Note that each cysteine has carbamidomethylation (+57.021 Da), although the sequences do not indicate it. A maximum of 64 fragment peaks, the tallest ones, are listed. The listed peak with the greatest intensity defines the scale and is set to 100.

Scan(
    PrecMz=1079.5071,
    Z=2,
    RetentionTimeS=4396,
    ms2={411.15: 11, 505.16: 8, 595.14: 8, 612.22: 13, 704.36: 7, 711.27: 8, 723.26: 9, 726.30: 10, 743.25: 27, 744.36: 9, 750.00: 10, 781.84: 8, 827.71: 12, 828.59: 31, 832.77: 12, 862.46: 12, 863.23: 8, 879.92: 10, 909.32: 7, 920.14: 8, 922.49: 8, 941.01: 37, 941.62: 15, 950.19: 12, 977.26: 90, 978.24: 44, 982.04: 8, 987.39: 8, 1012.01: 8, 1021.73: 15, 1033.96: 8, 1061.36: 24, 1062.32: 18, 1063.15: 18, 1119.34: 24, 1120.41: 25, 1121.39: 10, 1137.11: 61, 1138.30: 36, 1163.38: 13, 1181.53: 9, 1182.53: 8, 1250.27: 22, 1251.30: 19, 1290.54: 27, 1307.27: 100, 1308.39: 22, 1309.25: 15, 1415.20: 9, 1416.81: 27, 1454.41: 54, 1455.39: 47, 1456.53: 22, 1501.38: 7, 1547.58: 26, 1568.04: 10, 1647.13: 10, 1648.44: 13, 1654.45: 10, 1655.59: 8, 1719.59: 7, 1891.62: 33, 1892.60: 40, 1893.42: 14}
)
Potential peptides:
- FIQDSIFGLCPHMTEDNK(+6.02) (99%)
Modified residues: a heavy SILAC label on K18 | Chemical formula: C88[13C]6H142N24O30S2 | Calculated monoisotopic mass: 2156.9966 Da | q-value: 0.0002 | Protein: Protein disulfide-isomerase A3 (Pdia3, P27773) | Protein positions: 235-252 | Measured neutral mass: 2157.000 Da
Annotated peaks:
* 595.14 = y5-17
* 612.22 = y5
* 704.36 = b6
* 743.25 = y6
* 744.36 = y6 iso1
* 827.71 = y14(2+)
* 977.26 = y8
* 978.24 = y8 iso1
* 1119.34 = y9-18
* 1137.11 = y9
* 1138.30 = y9 iso1
* 1163.38 = b10-18
* 1181.53 = b10
* 1250.27 = y10
* 1251.30 = y10 iso1
* 1307.27 = y11
* 1308.39 = y11 iso1
* 1454.41 = y12
* 1455.39 = y12 iso1
* 1654.45 = y14
* 1655.59 = y14 iso1
* 1891.62 = b16
* 1892.60 = b16 iso1

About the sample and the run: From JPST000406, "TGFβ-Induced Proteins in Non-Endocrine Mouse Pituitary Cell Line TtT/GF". The biological source of the sample is Mus musculus. Conditions of this sample: strain: TtT/GF; material: cultured cells; silac mix: vehicle (light) and SB431542 TGFβ receptor I inhibitor (heavy); fraction: fraction 4. The proteins underwent trypsin digestion. Measured on LTQ Orbitrap. Fragment masses are of low resolution, good to about 0.5 m/z.